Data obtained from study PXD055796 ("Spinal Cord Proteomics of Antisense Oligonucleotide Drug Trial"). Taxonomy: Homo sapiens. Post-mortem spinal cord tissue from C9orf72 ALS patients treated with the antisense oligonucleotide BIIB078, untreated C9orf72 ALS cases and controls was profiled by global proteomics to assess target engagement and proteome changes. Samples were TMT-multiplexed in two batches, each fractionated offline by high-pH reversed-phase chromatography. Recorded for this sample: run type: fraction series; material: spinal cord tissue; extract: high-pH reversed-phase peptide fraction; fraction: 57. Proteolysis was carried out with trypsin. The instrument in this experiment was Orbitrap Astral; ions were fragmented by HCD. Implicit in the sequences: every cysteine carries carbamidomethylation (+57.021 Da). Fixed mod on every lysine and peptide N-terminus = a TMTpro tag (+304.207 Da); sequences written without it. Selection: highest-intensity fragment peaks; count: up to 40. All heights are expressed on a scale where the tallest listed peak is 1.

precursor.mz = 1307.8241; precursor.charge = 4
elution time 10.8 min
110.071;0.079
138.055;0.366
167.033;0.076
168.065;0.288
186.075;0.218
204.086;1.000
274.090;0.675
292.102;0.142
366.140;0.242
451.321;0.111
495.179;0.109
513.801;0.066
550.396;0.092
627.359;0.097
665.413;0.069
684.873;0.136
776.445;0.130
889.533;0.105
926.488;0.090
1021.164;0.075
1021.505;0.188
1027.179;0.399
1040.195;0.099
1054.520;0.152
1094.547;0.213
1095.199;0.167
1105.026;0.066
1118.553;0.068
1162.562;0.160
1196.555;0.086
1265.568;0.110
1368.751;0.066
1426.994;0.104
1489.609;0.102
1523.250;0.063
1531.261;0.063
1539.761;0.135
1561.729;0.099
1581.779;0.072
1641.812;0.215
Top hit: DGSIVIHNLDYSDNGTFTCDVK with an N-glycan of about 2150 Da, composition not settled
Confidence: fairly high, 90%
Annotated peaks: immonium H (110.071); HexNAc fragment (138.055); HexNAc-2H2O (168.065); HexNAc-H2O (186.075); HexNAc (204.086); HexHexNAc (366.140); y1 (451.321); b7++ (513.801); y2 (550.396); b9++ (627.359); y3 (665.413); b10++ (684.873); b5 (776.445); b6 (889.533); y5 (926.488); Y1+++ (1094.547); b18-H2O++ (1118.553); b10 (1368.751); Y0++ (1539.761)